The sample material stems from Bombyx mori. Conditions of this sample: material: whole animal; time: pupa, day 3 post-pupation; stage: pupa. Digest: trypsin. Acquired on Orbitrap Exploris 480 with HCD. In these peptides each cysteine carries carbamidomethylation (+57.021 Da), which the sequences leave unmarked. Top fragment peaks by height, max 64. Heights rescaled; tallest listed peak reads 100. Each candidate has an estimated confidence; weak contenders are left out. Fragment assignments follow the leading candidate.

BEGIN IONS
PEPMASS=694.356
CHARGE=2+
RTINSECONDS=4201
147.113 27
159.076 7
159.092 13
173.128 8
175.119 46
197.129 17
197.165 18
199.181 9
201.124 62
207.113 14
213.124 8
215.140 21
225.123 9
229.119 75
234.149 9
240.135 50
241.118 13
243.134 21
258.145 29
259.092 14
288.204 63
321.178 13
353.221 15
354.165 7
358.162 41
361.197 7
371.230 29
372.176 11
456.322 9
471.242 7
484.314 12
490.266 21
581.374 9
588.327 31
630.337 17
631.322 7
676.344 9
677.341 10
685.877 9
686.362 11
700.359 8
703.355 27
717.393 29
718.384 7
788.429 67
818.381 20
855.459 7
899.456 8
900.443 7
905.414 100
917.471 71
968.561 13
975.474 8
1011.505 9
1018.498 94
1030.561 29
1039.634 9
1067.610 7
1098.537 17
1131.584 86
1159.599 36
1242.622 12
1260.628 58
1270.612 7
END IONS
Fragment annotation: 229.119: b2, 917.471: y8, 788.429: y7, 288.204: y2, 201.124: a2, 175.119: y1, 358.162: b3, 1159.599: y10, 1030.561: y9, 717.393: y6, 490.266: y4, 372.176: int EEL, 899.456: y8-H2O, 700.359: y6-NH3, 354.165: int EEL-H2O, 900.443: y8-NH3, 471.242: b4
Likeliest peptide: VEELEAQVSDLR (0.99)
Modified residues: none; Chemical formula: C58H98N16O23; Monoisotopic mass: 1386.6991 Da; Cleavages seen: 8 of 11; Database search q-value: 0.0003; Measured neutral mass: 1386.697 Da; Stretches of unproven order: V1-E2, Q7-V8, S9-D10